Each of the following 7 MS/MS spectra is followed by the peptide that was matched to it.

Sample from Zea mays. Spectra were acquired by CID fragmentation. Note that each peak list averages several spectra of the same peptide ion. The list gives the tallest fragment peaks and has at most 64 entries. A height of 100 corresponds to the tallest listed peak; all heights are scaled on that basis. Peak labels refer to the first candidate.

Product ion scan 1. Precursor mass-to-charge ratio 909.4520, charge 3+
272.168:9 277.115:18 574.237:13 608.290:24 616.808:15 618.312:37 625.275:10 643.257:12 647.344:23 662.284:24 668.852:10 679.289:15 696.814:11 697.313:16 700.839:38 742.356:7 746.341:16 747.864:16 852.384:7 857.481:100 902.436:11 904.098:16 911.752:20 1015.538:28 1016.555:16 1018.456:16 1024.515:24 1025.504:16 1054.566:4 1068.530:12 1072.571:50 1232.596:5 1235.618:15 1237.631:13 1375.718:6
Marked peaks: y5 = 647.344 | y7 +PI = 857.481 | y9 +GT = 1015.538 | y10 +G = 1072.571 | y11 +Y = 1235.618 | y11++ = 618.312 | y13++ +C[Carbamidomethyl]V = 747.864 | y18++ = 1024.515 | b2 +EF = 277.115 | b6 = 679.289 | b9 +PLE = 1018.456 | b11 +TL = 1232.596 | y10-H2O = 1054.566 | b5-H2O = 574.237 | y9 isotope = 1016.555
Assignment: EFLDSSPLETLC[Carbamidomethyl]VYGGTPIMQQIK (prob. 90%)
Formula: C121H192N28O39S2; Theoretical neutral mass: 2725.3343 Da

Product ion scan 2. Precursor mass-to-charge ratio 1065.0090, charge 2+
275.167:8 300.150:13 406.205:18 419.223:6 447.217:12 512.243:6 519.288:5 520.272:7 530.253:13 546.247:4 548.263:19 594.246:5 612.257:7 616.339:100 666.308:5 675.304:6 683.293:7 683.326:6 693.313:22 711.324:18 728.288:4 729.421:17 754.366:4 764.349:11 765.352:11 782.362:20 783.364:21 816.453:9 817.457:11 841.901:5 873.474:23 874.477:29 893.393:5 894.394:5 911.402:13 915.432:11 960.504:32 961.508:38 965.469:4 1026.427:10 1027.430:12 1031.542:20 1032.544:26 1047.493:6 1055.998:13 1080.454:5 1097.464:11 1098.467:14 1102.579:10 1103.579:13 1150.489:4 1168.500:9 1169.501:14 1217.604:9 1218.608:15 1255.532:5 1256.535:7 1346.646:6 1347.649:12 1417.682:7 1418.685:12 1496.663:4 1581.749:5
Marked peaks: y4 = 520.272 | y7 +SLP = 817.457 | y8 +G = 874.477 | y9 +S = 961.508 | y10 +A = 1032.544 | y11 +A = 1103.579 | y12 +D = 1218.608 | y13 +E = 1347.649 | y14 +A = 1418.685 | y15 +Y = 1581.749 | y16++ +T = 841.901 | y17++ +F = 915.432 | b3 +EAV = 300.150 | b4 +F = 447.217 | b5 +T = 548.263 | b6 +Y = 711.324 | b7 +A = 782.362 | b8 +E = 911.402 | b9 +D = 1026.427 | b10 +A = 1097.464 | b11 +A = 1168.500 | b12 +S = 1255.532 | b5-H2O = 530.253 | b6-H2O = 693.313 | b7-H2O = 764.349 | b8-H2O = 893.393 | b11-H2O = 1150.489 | a4 = 419.223 | a6 = 683.326 | a7 = 754.366 | prec-H2O++ = 1055.998 | b8-H2O isotope = 894.394 | b9 isotope = 1027.430 | b10 isotope = 1098.467 | b12 isotope = 1256.535
Assignment: EAVFTYAEDAASGSLPLMQ[Deamidated]K (prob. 99%)
Formula: C94H145N21O33S; Theoretical neutral mass: 2128.0034 Da

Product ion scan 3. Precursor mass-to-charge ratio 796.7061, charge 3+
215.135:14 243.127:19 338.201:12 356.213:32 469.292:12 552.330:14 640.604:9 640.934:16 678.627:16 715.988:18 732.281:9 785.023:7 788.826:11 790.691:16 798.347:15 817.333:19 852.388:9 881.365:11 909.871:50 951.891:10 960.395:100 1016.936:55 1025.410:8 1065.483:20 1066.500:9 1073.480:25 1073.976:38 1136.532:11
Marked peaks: y7 = 1025.410 | y11++ = 732.281 | y12++ +L = 788.826 | y13++ +G = 817.333 | y14++ +Q = 881.365 | y15++ +G = 909.871 | y16++ +T = 960.395 | y17++ +L = 1016.936 | y18++ +L = 1073.480 | y18+++ = 715.988 | b2 +EI = 243.127 | b3 +L = 356.213 | b4 +L = 469.292 | b3-H2O = 338.201 | b5-H2O = 552.330 | a2 = 215.135 | prec-H2O+++ = 790.691 | y18++ isotope = 1073.976
Assignment: EILLTGQGLADHDNYHEFC[Carbamidomethyl]R (prob. 90%)
Formula: C103H154N30O34S; Theoretical neutral mass: 2387.0964 Da

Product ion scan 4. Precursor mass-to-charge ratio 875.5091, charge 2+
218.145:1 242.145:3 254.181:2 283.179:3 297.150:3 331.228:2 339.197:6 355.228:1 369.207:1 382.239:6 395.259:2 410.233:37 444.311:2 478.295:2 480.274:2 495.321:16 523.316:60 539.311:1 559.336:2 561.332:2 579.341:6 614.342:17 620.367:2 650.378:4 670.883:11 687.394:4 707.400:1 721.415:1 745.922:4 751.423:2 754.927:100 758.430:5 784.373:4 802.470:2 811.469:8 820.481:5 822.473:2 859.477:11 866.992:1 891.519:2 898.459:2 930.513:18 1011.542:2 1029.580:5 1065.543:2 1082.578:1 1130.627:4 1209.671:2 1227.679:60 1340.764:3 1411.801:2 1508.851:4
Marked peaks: y2 +AK = 218.145 | y3 +I = 331.228 | y4 +L = 444.311 | y5 +D = 559.336 | y6 +Q = 687.394 | y7 +A = 758.430 | y8 +T = 859.477 | y9 +A = 930.513 | y10 +V = 1029.580 | y11 +T = 1130.627 | y12 +P = 1227.679 | y12++ = 614.342 | y13 +L = 1340.764 | y13++ = 670.883 | y14 +A = 1411.801 | y15 +P = 1508.851 | y15++ = 754.927 | y16++ +I = 811.469 | b3 +GAI = 242.145 | b4 +P = 339.197 | b5 +A = 410.233 | b6 +L = 523.316 | b7 +P = 620.367 | b8 +T = 721.415 | b9 +V = 820.481 | b10 +A = 891.519 | y12-H2O = 1209.671 | y15-H2O++ = 745.922 | b9-H2O = 802.470 | a5 = 382.239 | a6 = 495.321 | int PTVA = 369.207 | int IPAL = 395.259 | int PALPT = 480.274 | int PALPTV = 579.341
Assignment: GAIPALPTVATAQDLIAK (prob. 99%)
Formula: C79H136N20O24; Theoretical neutral mass: 1749.0036 Da

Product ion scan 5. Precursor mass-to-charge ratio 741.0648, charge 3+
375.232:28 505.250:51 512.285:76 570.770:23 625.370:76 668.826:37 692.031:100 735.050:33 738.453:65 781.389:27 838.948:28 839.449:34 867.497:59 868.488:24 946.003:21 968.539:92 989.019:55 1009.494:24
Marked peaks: y3 +SLR = 375.232 | y4 +H = 512.285 | y5 +L = 625.370 | y6 +I = 738.453 | y7 +E = 867.497 | y8 +T = 968.539 | y14++ = 838.948 | y18++ = 989.019 | y19+++ +P = 692.031 | b8 = 781.389 | b10 +VE = 1009.494 | b10++ = 505.250 | b11++ +M = 570.770 | b13-H2O++ = 668.826 | prec-H2O+++ = 735.050 | y14++ isotope = 839.449 | y7 isotope = 868.488
Assignment: FPSGGVHVVEMLTEILHSLR (prob. 99%)
Formula: C100H161N27O28S; Theoretical neutral mass: 2220.1725 Da

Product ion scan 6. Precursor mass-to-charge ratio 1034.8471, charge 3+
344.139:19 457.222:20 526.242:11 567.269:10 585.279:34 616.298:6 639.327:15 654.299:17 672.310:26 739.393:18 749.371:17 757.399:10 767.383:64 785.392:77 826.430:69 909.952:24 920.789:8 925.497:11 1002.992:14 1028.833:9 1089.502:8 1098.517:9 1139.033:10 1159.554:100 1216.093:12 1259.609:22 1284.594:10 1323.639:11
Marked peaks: y6 = 616.298 | y8 +PI = 826.430 | y9 +V = 925.497 | y14++ = 739.393 | y17++ +PED = 909.952 | y18++ +W = 1002.992 | y21++ +PSE = 1159.554 | y22++ +L = 1216.093 | y23++ +S = 1259.609 | y24++ +Q = 1323.639 | b3 +EDV = 344.139 | b4 +L = 457.222 | b5 +Q = 585.279 | b6 +S = 672.310 | b7 +L = 785.392 | b10 +PSE = 1098.517 | b11 +W = 1284.594 | b5-H2O = 567.269 | b6-H2O = 654.299 | b7-H2O = 767.383 | a7 = 757.399 | prec-H2O+++ = 1028.833
Assignment: EDVLQSLPSEWPEDPIDNLVPIASHSSK (prob. 90%)
Formula: C137H212N34O48; Theoretical neutral mass: 3101.5193 Da

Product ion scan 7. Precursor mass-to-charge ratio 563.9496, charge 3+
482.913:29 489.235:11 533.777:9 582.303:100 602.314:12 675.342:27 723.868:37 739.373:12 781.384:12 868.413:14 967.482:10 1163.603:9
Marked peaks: y4 = 489.235 | y5 +L = 602.314 | y6 +H = 739.373 | y7 +E = 868.413 | y8 +V = 967.482 | y9++ +V = 533.777 | y10 +P = 1163.603 | y10++ = 582.303 | y11++ +W = 675.342 | y12++ +P = 723.868 | y12+++ = 482.913 | y13++ +D = 781.384
Assignment: GADPWPVVEHLAQDR (prob. 99%)
Formula: C75H112N22O23; Theoretical neutral mass: 1688.8271 Da